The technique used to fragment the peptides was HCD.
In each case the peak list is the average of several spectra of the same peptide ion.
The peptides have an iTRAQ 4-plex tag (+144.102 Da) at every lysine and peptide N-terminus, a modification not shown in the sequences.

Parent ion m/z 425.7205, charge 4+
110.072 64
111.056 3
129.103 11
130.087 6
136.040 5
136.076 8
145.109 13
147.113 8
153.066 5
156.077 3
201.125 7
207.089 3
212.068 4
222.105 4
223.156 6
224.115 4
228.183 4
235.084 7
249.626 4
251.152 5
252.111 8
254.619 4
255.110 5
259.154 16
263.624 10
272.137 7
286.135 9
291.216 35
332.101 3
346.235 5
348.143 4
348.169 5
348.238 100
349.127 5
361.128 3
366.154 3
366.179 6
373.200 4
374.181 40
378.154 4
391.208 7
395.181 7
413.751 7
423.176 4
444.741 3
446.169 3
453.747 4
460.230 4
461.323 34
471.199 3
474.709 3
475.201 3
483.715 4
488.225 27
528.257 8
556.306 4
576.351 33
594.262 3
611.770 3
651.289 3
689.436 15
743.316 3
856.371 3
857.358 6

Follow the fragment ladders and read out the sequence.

Neutral precursor mass: 1698.853 Da, from m/z 425.7205 at charge 4+.

From a start of water plus a proton (19.018), the y ions read from the C-terminal end:
y1 291.216: +272.198 = K(+144.10)
y2 348.238: +57.022 = G
y3 461.323: +113.085 = L/I
y4 576.351: +115.028 = D
y5 689.436: +113.085 = L/I
Difference between MH+ and the last y ion: 1010.42 = residues left unassigned

Series: b; read from: N-terminus; start: a proton (1.007):
b1 259.154: +258.147 = N with the terminal +144.10
b2 374.181: +115.027 = D
b3 488.225: +114.044 = N

The complement of y 689.436 lies 523.21 from b 488.225: residues left unassigned

These singly charged ions give only part of the sequence: NDN[523.21 Da]LDLGK. Read L as L or I.

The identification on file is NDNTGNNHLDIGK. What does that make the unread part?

523.21 = TGNNH (calculated 523.214)
The whole peptide comes to 1698.853 Da, against 1698.853 measured.

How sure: secure
Matched peaks:
- 110.072: Imm-H
- 145.109: whole tag
- 223.156: int. HL-CO
- 224.115: int. NH-CO
- 251.152: int. HL
- 252.111: int. NH
- 259.154: b(1)
- 291.216: y(1)
- 348.238: y(2)
- 366.154: int. NNH
- 366.179: int. HLD
- 374.181: b(2)
- 413.751: y(6)(2+)
- 423.176: int. GNNH
- 460.230: a(3)
- 461.323: y(3)
- 471.199: b(3)-NH3
- 488.225: b(3)
- 556.306: y(9)(2+)
- 576.351: y(4)
- 611.770: b(10)-NH3(2+)
- 689.436: y(5)
- 743.316: b(6)-NH3
- 856.371: b(7)-H2O
- 857.358: b(7)-NH3